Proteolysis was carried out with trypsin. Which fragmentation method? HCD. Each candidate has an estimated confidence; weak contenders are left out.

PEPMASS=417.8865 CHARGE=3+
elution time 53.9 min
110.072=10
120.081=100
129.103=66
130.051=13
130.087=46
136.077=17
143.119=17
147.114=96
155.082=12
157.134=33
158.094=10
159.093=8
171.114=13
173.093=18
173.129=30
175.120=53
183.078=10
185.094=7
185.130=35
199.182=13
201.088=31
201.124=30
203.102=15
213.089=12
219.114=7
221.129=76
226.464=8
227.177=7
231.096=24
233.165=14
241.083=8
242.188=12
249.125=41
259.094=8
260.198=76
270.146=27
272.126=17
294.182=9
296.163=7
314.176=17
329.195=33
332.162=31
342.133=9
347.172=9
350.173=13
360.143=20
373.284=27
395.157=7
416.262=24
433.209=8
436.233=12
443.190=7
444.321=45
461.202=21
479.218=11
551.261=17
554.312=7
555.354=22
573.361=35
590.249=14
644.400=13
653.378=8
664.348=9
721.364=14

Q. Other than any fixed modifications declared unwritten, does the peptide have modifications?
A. Modifications to report: none.

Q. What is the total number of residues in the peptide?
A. 11 amino acid residues.

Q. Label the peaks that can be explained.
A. 120.081 imm F, 129.103 y1-H2O, 130.087 y1-NH3, 147.114 y1, 157.134 int AL-CO, 173.093 int EA-CO, 183.078 int EA-H2O, 185.130 int AL, 199.182 int LL-CO, 201.088 int EA, 221.129 a2, 227.177 int LL, 241.083 int EE-H2O, 242.188 y2-H2O, 249.125 b2, 259.094 int EE, 260.198 y2, 272.126 int AEA, 332.162 b3-H2O, 342.133 int TEE-H2O, 350.173 b3, 360.143 int TEE, 373.284 y3, 444.321 y4, 461.202 b4-H2O, 479.218 b4, 555.354 y5-H2O, 573.361 y5, 590.249 b5-H2O, 644.400 y6

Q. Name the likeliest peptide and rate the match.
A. TFTEEAEALLK
Conf.: 99%

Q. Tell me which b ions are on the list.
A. b2, b3 and b4.

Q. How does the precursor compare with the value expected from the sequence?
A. -1.4 ppm, based on a calculated m/z of 417.8871.

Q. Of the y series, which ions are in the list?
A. y1, y2, y3, y4, y5 and y6.